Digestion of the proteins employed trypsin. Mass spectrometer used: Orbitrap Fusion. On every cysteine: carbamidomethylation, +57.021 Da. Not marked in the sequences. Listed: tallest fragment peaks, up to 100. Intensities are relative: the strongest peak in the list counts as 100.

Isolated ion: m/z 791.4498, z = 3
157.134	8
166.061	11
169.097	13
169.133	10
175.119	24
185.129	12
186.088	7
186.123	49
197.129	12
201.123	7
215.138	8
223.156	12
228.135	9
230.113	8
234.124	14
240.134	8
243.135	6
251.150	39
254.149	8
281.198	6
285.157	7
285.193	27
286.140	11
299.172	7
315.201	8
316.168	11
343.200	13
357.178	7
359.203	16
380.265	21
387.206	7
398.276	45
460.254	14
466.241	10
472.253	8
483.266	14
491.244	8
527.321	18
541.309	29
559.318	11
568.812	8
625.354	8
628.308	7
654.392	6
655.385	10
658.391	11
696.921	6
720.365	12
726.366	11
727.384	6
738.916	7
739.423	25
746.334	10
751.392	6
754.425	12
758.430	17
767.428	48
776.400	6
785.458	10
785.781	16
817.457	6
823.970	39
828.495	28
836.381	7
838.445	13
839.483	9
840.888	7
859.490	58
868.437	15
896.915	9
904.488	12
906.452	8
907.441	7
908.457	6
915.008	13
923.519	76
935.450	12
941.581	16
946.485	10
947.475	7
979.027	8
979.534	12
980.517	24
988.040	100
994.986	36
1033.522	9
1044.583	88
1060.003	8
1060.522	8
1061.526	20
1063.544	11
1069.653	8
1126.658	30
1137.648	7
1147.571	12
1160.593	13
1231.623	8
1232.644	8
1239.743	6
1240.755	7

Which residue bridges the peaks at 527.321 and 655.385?
Observed 128.064, residue mass 128.059, matched to glutamine (Q).

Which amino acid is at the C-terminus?
R = arginine.

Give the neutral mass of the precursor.
That works out to 2371.328 Da: (m/z − 1.00728) × 3.

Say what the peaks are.
175.119 -> y_1 +R, 483.266 -> y_5, 754.425 -> y_8 +SLA, 980.517 -> y_10 +PE, 568.812 -> y_11^2 +R, 625.354 -> y_12^2 +L, 738.916 -> y_14^2 +QV, 767.428 -> y_15^2 +G, 823.970 -> y_16^2 +L, 859.490 -> y_17^2 +A, 923.519 -> y_18^2 +Q, 988.040 -> y_19^2 +E, 1044.583 -> y_20^2 +L, 739.423 -> y_21^3 +K, 285.193 -> b_3 +VGK, 398.276 -> b_4 +L, 527.321 -> b_5 +E, 655.385 -> b_6 +Q, 696.921 -> b_13^2, 466.241 -> y_5-NH3, 758.430 -> y_15-H2O^2, 915.008 -> y_18-NH3^2, 979.027 -> y_19-H2O^2, 979.534 -> y_19-NH3^2, 380.265 -> b_4-H2O, 785.458 -> parent-H2O^3, 785.781 -> parent-NH3^3, 157.134 -> internal-AL-CO, 169.097 -> internal-AP, 185.129 -> internal-AL, 186.088 -> internal-GQ, 186.123 -> internal-GK, 201.123 -> internal-SL, 215.138 -> internal-LE-CO, 228.135 -> internal-QV, 243.135 -> internal-LE, 285.157 -> internal-GQV, 299.172 -> internal-LGQ

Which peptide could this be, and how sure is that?
VGKLEQALGQVLRPESLAPGPGR
Confidence: secure, 99%
Competing matches: nothing close